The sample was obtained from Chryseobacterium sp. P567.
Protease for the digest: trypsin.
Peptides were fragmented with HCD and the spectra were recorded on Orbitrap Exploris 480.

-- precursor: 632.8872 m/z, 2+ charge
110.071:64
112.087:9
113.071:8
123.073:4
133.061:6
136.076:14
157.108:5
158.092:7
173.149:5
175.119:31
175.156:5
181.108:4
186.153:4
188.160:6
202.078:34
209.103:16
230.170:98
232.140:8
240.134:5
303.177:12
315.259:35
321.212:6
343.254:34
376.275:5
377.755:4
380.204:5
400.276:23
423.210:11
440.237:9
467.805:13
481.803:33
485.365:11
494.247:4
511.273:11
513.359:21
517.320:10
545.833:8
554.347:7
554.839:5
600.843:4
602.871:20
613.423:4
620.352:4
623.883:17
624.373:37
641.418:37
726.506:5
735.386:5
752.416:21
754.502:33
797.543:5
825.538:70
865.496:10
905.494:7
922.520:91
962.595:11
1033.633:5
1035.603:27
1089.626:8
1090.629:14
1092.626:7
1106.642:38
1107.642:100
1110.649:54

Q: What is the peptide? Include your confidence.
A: [+229.1629]-IGIQLAHAGR, very strong, 99%

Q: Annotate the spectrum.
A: y1 175.119, y2 232.140, y3 303.177, y4 440.237, y5 511.273, y7 752.416, y8 865.496, y9 922.520, b1 343.254, b2 400.276, b3 513.359, b4 641.418, b5 754.502, b6 825.538, b7 962.595, b7^2 481.803, b8 1033.633, b8^2 517.320, b9^2 545.833, y1-H2O 157.108, y1-NH3 158.092, y4-NH3 423.210, y5-NH3 494.247, y7-NH3 735.386, y9-NH3 905.494, a1 315.259, a3 485.365, a4 613.423, a5 726.506, a6 797.543, prec-H2O^2 623.883, prec-NH3^2 624.373, int. AH-CO 181.108, int. AH 209.103, imm H 110.071, imm R-NH3 112.087, tag ion 230.170

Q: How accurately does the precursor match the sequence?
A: Referenced to the computed m/z of 632.8880, the error is -1.3 ppm.